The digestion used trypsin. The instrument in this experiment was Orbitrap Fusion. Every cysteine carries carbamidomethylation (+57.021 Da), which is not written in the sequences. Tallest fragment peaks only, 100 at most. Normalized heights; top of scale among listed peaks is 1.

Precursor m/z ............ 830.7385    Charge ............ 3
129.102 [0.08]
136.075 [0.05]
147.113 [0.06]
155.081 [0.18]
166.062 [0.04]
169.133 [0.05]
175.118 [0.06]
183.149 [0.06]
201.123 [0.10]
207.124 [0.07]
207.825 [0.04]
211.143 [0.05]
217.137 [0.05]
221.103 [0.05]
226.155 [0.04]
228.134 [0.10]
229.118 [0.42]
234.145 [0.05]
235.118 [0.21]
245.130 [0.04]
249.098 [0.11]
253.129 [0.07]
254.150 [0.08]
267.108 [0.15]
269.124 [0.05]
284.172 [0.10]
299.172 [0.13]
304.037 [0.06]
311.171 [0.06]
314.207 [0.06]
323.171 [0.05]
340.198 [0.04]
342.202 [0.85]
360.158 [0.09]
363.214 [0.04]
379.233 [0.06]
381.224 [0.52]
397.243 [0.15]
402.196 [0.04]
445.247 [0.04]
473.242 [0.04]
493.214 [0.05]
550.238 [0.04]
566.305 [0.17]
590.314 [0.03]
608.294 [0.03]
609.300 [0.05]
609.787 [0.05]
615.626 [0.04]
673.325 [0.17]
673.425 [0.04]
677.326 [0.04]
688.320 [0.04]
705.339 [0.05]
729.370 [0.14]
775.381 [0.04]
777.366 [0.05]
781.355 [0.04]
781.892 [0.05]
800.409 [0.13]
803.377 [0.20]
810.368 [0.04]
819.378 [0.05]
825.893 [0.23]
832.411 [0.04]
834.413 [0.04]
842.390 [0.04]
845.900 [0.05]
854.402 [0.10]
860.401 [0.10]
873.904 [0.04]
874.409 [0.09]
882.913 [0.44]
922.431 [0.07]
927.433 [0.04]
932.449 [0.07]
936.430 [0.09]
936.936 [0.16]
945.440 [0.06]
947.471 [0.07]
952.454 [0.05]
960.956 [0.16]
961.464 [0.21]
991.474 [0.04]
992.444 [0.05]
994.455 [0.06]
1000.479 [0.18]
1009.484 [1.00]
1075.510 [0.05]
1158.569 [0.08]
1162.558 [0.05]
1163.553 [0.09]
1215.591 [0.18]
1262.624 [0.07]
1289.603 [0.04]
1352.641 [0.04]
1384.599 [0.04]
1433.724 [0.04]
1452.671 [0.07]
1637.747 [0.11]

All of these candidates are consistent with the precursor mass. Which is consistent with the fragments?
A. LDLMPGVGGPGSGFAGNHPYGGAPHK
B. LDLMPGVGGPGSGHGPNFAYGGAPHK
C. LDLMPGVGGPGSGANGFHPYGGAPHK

LDLMPGVGGPGSGHGPNFAYGGAPHK, candidate B.

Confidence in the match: firm
Matched peaks: {"y1+": 147.113, "y2+": 284.172, "y3+": 381.224, "y6+": 566.305, "y7+": 729.370, "y8+": 800.409, "y9+": 947.471, "y11+": 1158.569, "y12+": 1215.591, "y12++": 608.294, "y13+": 1352.641, "y14++": 705.339, "y16++": 777.366, "y17++": 825.893, "y18++": 854.402, "y19++": 882.913, "y20++": 932.449, "y21++": 960.956, "y22++": 1009.484, "b2+": 229.118, "b3+": 342.202, "b4+": 473.242, "b18++": 845.900, "b21++": 991.474, "y1-H2O+": 129.102, "y3-H2O+": 363.214, "y19-H2O++": 873.904, "y21-NH3++": 952.454, "y22-H2O++": 1000.479, "b6-H2O+": 609.300, "b25-H2O++": 1163.553, "a2+": 201.123, "a3+": 314.207, "a4+": 445.247, "int(PG)": 155.081, "int(PH-CO)": 207.124, "int(LM-CO)": 217.137, "int(PH)": 235.118, "int(LM)": 245.130, "int(PGV)": 254.150, "int(GPN)": 269.124, "int(PGVG)": 311.171, "int(DLM)": 360.158, "int(PGSGHG)": 493.214, "imm(Y)": 136.075, "y19-H2O++ isotope": 874.409, "y21++ isotope": 961.464}